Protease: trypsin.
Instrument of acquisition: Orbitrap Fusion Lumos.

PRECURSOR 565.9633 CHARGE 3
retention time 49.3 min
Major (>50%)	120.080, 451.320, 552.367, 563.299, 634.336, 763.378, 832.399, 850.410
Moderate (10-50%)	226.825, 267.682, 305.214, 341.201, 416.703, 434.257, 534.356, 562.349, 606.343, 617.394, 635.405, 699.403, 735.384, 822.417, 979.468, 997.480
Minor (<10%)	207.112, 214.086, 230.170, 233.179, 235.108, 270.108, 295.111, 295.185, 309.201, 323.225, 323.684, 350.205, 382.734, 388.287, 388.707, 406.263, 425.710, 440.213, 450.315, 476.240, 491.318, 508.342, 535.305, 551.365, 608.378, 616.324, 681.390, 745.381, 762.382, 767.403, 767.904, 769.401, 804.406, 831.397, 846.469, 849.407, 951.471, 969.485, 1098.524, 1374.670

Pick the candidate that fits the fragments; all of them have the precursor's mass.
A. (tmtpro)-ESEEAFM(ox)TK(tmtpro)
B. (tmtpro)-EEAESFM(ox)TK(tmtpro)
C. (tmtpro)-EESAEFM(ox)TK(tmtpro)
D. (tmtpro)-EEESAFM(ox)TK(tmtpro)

The answer is B. Matches among the b and y ions: 8 for A, 11 for B, 9 for C and 9 for D.

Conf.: 99%
Fragment assignments: 451.320 -> y1, 552.367 -> y2, 699.403 -> y3, 350.205 -> y3++, 846.469 -> y4, 434.257 -> b1, 563.299 -> b2, 634.336 -> b3, 763.378 -> b4, 850.410 -> b5, 997.480 -> b6, 534.356 -> y2-H2O, 267.682 -> y2-H2O++, 635.405 -> y3-CH4SO, 681.390 -> y3-H2O, 341.201 -> y3-H2O++, 616.324 -> b3-H2O, 832.399 -> b5-H2O, 979.468 -> b6-H2O, 406.263 -> a1, 535.305 -> a2, 606.343 -> a3, 735.384 -> a4, 822.417 -> a5, 969.485 -> a6, 207.112 -> int SF-CO, 235.108 -> int SF, 295.111 -> int FM(ox), 120.080 -> immonium F, 305.214 -> intact tag